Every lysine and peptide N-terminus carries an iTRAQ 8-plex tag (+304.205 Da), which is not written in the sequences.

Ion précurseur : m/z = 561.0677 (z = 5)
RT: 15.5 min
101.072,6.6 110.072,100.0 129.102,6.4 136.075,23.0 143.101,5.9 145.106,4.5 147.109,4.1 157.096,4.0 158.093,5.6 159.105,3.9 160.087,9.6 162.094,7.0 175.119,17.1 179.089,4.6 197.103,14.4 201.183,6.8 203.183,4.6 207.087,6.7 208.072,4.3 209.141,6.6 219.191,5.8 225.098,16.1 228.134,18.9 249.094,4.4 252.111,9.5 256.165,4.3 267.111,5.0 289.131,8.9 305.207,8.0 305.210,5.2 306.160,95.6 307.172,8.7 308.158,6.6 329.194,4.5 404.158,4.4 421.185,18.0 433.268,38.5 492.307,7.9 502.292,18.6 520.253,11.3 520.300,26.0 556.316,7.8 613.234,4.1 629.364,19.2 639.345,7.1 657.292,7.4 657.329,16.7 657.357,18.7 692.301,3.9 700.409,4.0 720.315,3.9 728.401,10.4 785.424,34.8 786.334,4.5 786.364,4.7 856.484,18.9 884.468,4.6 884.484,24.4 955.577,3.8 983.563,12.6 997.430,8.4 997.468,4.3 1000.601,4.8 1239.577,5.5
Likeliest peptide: QSHAGVVQYSHNQM[Oxidation]QEHVDMR, very strong, 98%
Mods: oxidation on M14
Formula: C109[13C]7H181N38[15N]O38S2
Mass error: -2.0 ppm
Share of listed intensity explained: 77%
Backbone bonds with an ion: 13 of 20
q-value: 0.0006
Order not shown by the fragments: Y9-Q15, E16-H17
Annotated peaks: imm(H) at 110.072, y2 at 306.160, b1 at 433.268, b5 at 785.424, b2 at 520.300, b6 at 884.484, imm(Y) at 136.075, a3 at 629.364, internal VQ at 228.134, b3 at 657.357, b2-18 at 502.292, y3 at 421.185, y1 at 175.119, internal SH at 225.098, internal SH-28 at 197.103, b7 at 983.563, y4 at 520.253, b4 at 728.401, internal HN at 252.111, y2-17 at 289.131, a2 at 492.307, b8^2 at 556.316, b3-18 at 639.345, internal SH-18 at 207.087, imm(Q) at 101.072, internal GV-28 at 129.102, y1-17 at 158.093, b19-18^2 at 1239.577, tag ion at 305.210, internal EH at 267.111, y6 at 786.364, y3-17 at 404.158, internal GVV at 256.165, a4 at 700.409, internal GV at 157.096

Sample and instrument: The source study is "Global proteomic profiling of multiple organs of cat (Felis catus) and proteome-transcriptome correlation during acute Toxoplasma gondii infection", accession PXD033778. The sample material stems from Felis catus. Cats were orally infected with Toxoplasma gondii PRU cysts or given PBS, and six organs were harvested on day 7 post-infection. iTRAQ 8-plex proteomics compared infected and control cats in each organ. Conditions of this sample: time: 7 days post-infection. Digestion of the proteins employed trypsin. Mass spectrometer used: TripleTOF 5600.